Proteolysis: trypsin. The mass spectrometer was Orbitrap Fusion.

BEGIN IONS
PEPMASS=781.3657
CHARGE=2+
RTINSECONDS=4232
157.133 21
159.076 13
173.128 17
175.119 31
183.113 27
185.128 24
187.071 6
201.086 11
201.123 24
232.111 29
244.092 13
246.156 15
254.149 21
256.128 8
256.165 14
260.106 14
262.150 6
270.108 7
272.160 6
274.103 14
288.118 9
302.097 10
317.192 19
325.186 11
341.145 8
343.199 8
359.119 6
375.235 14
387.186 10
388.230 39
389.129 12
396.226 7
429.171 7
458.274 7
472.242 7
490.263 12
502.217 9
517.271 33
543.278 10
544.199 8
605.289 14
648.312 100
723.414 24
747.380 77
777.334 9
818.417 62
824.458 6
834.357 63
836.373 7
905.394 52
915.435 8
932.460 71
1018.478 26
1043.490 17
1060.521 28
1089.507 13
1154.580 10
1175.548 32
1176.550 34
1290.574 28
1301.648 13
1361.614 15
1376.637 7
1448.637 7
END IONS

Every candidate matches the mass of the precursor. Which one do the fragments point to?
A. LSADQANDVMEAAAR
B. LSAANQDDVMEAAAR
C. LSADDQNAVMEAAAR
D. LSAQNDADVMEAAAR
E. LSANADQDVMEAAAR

C - LSADDQNAVMEAAAR. Compare the matched b and y ions: 14 for A, 13 for B, 18 for C, 12 for D and 13 for E.

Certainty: 99%
Peak labels:
175.119: y1
246.156: y2
317.192: y3
388.230: y4
517.271: y5
648.312: y6
747.380: y7
818.417: y8
932.460: y9
1060.521: y10
1175.548: y11
1290.574: y12
1361.614: y13
1448.637: y14
201.123: b2
272.160: b3
387.186: b4
502.217: b5
915.435: y9-NH3
1043.490: y10-NH3
183.113: b2-H2O
254.149: b3-H2O
173.128: a2
159.076: internal SA
187.071: internal AD
201.086: internal EA
244.092: internal DQ
274.103: internal SAD
302.097: internal ADD
359.119: internal DDQ
389.129: internal SADD
429.171: internal DQNA
Probable second peptide in the scan: AIAESALAGGDDDISR, 2+, precursor 780.88. Ions: b2 185.128, b3 256.165, y2 262.150, y3 375.235, b5 472.242, y4 490.263, b6 543.278, y5 605.289, y7 777.334, y8 834.357, y9 905.394, y10 1018.478, y12 1176.550